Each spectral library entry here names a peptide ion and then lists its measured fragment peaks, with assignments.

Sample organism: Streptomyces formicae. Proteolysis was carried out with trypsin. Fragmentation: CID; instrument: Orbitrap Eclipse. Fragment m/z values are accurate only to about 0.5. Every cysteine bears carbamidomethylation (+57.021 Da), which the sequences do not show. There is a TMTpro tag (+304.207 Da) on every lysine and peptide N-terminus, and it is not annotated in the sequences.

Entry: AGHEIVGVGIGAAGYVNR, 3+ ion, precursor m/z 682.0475
289.1 0.045 "y2"
350.2 0.182 "b4 2+"
388.2 0.069 "y3"
392.7 0.049
393.1 0.036
406.7 0.255 "b5 2+"
407.3 0.053
451.3 0.039
456.3 0.306 "b6 2+"
484.8 0.494 "b7 2+"
485.3 0.199
520.4 0.124
533.7 0.035
534.3 0.423 "b8 2+"
534.9 0.132
551.3 0.142 "y4"
561.3 0.042
563.0 1.000 "b9 2+"
570.3 0.041 "b3"
605.3 0.180
605.9 0.042
608.3 0.480 "y5"
609.2 0.157 "y5 isotope"
610.4 0.051
619.4 0.477 "b10 2+"
619.9 0.170
629.3 0.086
640.2 0.050
647.0 0.092
647.4 0.066
648.1 0.576 "b11 2+"
655.8 0.074
661.2 0.092 "y6-H2O"
662.2 0.048 "y6-H2O isotope"
664.0 0.044
664.4 0.121
665.4 0.081
672.9 0.086
673.4 0.063 "y14 2+"
718.9 0.528 "b13 2+"
719.4 0.303
747.4 0.177 "b14 2+"
747.9 0.089
750.4 0.167 "y7"
751.4 0.076 "y7 isotope"
807.4 0.632 "y8"
808.3 0.191 "y8 isotope"
812.5 0.050 "b5"
828.9 0.093 "b15 2+"
829.4 0.074
878.4 0.075
878.9 0.099 "b16 2+"
911.5 0.055 "b6"
920.6 0.133 "y9"
921.5 0.055 "y9 isotope"
935.4 0.048 "b17 2+"
977.5 0.406 "y10"
978.5 0.150 "y10 isotope"
1067.6 0.044 "b8"
1076.6 0.049 "y11"
1133.6 0.130 "y12"
1134.5 0.062 "y12 isotope"
1207.6 0.038
1232.7 0.055 "y13"
Chance of being right: 0.99

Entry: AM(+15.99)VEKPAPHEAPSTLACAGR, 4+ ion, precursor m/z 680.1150
451.3 0.037
466.7 0.060
507.9 0.039
508.3 0.049
520.0 0.034
529.5 0.193
534.3 0.040 "y5"
551.0 0.094
560.1 0.050
563.0 0.141
572.4 0.454 "b10 3+"
574.5 0.120
575.0 0.105
586.8 0.056
590.5 0.030
592.3 0.169 "b5 2+"
593.0 0.039
595.5 0.035
596.1 0.890 "b11 3+"
623.3 0.056
624.5 0.029
627.8 0.036
644.4 0.128
645.0 0.204
645.4 0.091
647.4 0.049 "y6"
652.4 0.036
654.1 0.047
655.6 0.032
656.4 0.134 "y16 3+"
657.1 0.036
657.6 0.051
658.1 0.048
659.6 0.100
660.1 0.051
662.4 0.205
664.2 1.000
665.4 0.041
671.1 0.182
751.3 0.042 "b4"
752.4 0.027
767.8 0.024
793.5 0.031
832.1 0.033
833.5 0.033
835.4 0.035 "y8"
852.6 0.025
853.1 0.044
853.5 0.070
854.0 0.092
854.7 0.028
855.2 0.039
857.9 0.032
858.4 0.023
893.4 0.078
893.9 0.036
914.4 0.023 "y9-H2O"
932.4 0.458 "y9"
933.4 0.164 "y9 isotope"
934.4 0.024
1003.5 0.137 "y10"
1004.5 0.040 "y10 isotope"
1132.5 0.080 "y11"
1133.6 0.035 "y11 isotope"
Chance of being right: 0.99

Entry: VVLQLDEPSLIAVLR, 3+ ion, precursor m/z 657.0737
288.2 0.209 "y2"
308.8 0.110
358.2 0.145
372.7 0.327
373.3 0.118
387.3 0.178 "y3"
404.3 0.124 "b1"
429.3 0.392
429.9 0.226
434.8 0.429 "y8 2+"
435.3 0.430
451.3 0.408
458.3 0.341 "y4"
459.3 0.121 "y4 isotope"
486.9 0.270
487.5 0.218
503.4 0.404 "b2"
504.4 0.122 "b2 isotope"
510.3 0.107
535.4 0.236
536.3 0.291
551.3 0.273 "b7 2+"
551.9 0.294
564.4 0.273
571.4 0.405 "y5"
605.6 0.146
608.7 0.272
613.3 0.116 "y11 2+"
614.0 0.200
616.5 0.350 "b3"
617.4 0.128 "b3 isotope"
632.7 0.223
639.4 0.196
642.4 0.140
690.8 0.152
691.4 0.303
691.9 0.299
704.4 0.345
736.3 0.118
744.5 0.697 "b4"
745.5 0.360 "b4 isotope"
756.9 0.531 "b11 2+"
760.9 0.364
791.9 0.104
792.5 0.272 "b12 2+"
793.0 0.161
841.5 0.132
842.0 0.337 "b13 2+"
842.5 0.137
855.4 0.167
855.9 0.139
857.5 0.283 "b5"
858.5 0.147 "b5 isotope"
863.0 0.279
868.6 1.000 "y8"
869.5 0.879
870.5 0.173
899.0 0.116
997.7 0.144 "y9"
998.6 0.144
1101.7 0.346 "b7"
1102.6 0.307 "b7 isotope"
1112.6 0.240 "y10"
1113.7 0.287
Chance of being right: 0.99